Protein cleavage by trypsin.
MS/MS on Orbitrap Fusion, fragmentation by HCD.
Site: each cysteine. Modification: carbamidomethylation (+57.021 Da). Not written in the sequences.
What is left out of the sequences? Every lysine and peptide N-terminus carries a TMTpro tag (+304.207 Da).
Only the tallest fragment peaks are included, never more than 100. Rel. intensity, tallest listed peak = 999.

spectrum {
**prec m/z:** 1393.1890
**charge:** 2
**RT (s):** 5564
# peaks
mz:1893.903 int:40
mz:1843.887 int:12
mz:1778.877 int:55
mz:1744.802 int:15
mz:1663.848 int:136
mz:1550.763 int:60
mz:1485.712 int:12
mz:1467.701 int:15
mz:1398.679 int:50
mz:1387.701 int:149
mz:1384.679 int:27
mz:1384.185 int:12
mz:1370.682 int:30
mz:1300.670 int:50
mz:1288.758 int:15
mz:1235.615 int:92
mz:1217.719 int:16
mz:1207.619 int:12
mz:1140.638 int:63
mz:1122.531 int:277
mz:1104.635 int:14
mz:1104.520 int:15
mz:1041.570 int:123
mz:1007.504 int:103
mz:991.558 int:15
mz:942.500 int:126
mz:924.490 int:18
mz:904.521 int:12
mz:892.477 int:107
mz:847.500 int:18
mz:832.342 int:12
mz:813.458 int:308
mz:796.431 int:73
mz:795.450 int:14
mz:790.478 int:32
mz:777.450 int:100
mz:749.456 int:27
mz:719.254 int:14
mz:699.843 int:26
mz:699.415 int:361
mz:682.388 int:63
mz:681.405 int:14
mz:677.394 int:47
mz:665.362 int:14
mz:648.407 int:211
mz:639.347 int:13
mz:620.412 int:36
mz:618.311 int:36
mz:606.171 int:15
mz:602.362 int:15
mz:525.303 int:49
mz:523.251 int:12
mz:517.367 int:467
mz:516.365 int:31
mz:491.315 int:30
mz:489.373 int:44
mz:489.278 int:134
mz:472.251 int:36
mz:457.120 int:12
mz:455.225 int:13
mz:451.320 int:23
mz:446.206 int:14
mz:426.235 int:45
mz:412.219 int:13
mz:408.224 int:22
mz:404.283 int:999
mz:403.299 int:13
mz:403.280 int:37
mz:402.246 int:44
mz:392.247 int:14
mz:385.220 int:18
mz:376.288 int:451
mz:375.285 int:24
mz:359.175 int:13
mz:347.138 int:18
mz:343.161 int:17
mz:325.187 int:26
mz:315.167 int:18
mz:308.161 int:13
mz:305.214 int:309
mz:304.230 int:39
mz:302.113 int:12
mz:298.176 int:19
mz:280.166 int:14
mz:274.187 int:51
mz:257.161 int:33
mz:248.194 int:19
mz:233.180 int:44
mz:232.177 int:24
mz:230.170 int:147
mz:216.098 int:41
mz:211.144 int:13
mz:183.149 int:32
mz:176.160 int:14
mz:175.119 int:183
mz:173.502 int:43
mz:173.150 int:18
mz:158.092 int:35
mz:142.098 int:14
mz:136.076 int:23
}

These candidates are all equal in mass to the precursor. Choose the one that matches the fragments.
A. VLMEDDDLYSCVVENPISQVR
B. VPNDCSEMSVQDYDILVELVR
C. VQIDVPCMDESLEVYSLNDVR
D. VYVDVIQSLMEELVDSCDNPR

A = VLMEDDDLYSCVVENPISQVR. b and y ions matched to peaks: 28 for A, 3 for B, 4 for C and 2 for D.

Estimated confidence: 0.99
Peak annotations: immonium Y = 136.076 | y1-NH3 = 158.092 | y1 = 175.119 | int PI-CO = 183.149 | int PI = 211.144 | int SQ = 216.098 | y2-NH3 = 257.161 | y2 = 274.187 | int PIS-H2O = 280.166 | int PIS = 298.176 | tag ion = 305.214 | int SQV = 315.167 | int NPI = 325.187 | int VEN = 343.161 | int SCV = 347.138 | int CVV = 359.175 | a1 = 376.288 | y3-NH3 = 385.220 | y3 = 402.246 | b1 = 404.283 | int NPIS = 412.219 | int PISQ = 426.235 | int SCVV = 446.206 | y4-NH3 = 472.251 | y4 = 489.278 | a2 = 489.373 | b2 = 517.367 | int PISQV = 525.303 | y5 = 602.362 | a3 = 620.412 | b3 = 648.407 | y6-H2O = 681.405 | y6-NH3 = 682.388 | y6 = 699.415 | a4 = 749.456 | b4 = 777.450 | y7-H2O = 795.450 | y7-NH3 = 796.431 | y7 = 813.458 | b5 = 892.477 | y8-H2O = 924.490 | y8 = 942.500 | b6 = 1007.504 | y9 = 1041.570 | b7-H2O = 1104.520 | b7 = 1122.531 | y10 = 1140.638 | a8 = 1207.619 | b8 = 1235.615 | y11 = 1300.670 | y12-NH3 = 1370.682 | parent-H2O++ = 1384.185 | parent-NH3++ = 1384.679 | y12 = 1387.701 | b9 = 1398.679 | b10-H2O = 1467.701 | b10 = 1485.712 | y13 = 1550.763 | y14 = 1663.848 | b12 = 1744.802 | y15 = 1778.877 | b13 = 1843.887 | y16 = 1893.903